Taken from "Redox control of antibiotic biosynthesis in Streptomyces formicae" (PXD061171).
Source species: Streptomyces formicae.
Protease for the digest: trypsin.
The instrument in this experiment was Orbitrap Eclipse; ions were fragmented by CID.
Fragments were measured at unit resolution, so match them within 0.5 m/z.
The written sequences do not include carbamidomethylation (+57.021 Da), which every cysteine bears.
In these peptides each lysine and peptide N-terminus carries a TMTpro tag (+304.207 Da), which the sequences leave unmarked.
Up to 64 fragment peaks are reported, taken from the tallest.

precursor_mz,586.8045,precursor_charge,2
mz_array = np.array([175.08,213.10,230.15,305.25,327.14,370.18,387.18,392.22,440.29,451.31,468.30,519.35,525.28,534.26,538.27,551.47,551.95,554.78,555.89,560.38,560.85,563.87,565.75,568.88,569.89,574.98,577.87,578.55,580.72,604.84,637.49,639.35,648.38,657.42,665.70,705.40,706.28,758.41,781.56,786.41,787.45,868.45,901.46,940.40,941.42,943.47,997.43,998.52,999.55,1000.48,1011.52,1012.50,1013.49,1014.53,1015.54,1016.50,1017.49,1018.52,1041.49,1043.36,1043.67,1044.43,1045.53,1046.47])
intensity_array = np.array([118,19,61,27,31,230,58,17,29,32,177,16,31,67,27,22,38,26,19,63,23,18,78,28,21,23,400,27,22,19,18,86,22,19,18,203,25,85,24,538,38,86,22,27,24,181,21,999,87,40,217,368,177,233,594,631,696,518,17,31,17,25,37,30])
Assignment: YGGGFPDR (99%)
Molecular formula: C47[13C]7H78N12[15N]2O15 | Mass error: -0.2 ppm | Share of listed intensity explained: 40% | Bonds covered: 5 of 7 | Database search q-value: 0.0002 | Protein: Glycoside hydrolase (KY5_1385c, A0A291Q4G2) | Residues: 225-232 | Precursor neutral mass: 1171.594 Da | Residues whose order the peaks leave open: P6-D7
Annotated peaks: 175.08 [y(1)], 370.18 [y(3)-17], 387.18 [y(3)], 440.29 [a(1)], 468.30 [b(1)], 525.28 [b(2)], 534.26 [y(4)], 577.87 [precursor-18^2], 639.35 [b(4)], 648.38 [y(6)], 705.40 [y(7)], 706.28 [y(7) 13C], 758.41 [a(5)], 786.41 [b(5)], 787.45 [b(5) 13C], 998.52 [b(7)], 999.55 [b(7) 13C]